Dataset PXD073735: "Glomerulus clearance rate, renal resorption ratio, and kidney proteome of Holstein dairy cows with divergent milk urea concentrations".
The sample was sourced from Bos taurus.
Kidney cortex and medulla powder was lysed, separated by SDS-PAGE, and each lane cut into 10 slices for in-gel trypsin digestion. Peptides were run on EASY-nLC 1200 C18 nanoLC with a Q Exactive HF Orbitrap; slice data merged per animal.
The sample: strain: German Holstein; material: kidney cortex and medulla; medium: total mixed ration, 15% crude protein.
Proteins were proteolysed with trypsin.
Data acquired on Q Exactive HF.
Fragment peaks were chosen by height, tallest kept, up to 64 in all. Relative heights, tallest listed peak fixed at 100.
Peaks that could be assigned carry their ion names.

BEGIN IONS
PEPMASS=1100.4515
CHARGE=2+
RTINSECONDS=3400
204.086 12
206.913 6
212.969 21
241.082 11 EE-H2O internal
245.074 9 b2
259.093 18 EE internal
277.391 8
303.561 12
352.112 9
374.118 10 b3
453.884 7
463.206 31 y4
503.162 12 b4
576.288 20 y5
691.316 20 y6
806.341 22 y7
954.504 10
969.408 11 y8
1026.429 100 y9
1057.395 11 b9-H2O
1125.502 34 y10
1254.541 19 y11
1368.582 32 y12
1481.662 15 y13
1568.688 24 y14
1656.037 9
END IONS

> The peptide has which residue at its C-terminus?
Arginine, i.e. R.

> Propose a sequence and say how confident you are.
EDEEESLNEVGYDDIGGC(pam)R
Assignment confidence: 0.99

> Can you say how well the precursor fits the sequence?
Error in ppm: -1.2 (calculated m/z 1100.4528).

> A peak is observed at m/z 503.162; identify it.
Ion b4 is the peak at m/z 503.162: the first 4 residues (EDEE), charge 1+.

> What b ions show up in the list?
b2, b3 and b4.